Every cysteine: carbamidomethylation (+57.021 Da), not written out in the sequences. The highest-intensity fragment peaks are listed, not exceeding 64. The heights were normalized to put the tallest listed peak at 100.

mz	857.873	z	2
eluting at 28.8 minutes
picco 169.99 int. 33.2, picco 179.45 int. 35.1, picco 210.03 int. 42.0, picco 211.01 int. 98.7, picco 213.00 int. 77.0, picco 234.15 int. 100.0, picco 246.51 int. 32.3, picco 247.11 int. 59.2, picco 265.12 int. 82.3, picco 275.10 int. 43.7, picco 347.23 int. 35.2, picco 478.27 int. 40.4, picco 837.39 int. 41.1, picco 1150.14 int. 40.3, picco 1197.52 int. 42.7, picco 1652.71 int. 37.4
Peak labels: y2 = 234.15, y3 = 347.23, y4 = 478.27, y7 = 837.39, b2-H2O = 275.10, a2 = 265.12
Likeliest peptide: EYENNDLNNMMISK
How sure: 90%
Lower-ranked matches: none found
Calculated mass: 1713.7338 Da; Explained intensity: 41%; Bond coverage: 4 of 13; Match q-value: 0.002; Neutral mass: 1713.731 Da

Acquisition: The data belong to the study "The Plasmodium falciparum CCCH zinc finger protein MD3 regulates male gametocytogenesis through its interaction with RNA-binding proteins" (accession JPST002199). Sample conditions: organism: Plasmodium falciparum. Protein digestion was performed with trypsin. Precursors were fragmented using HCD.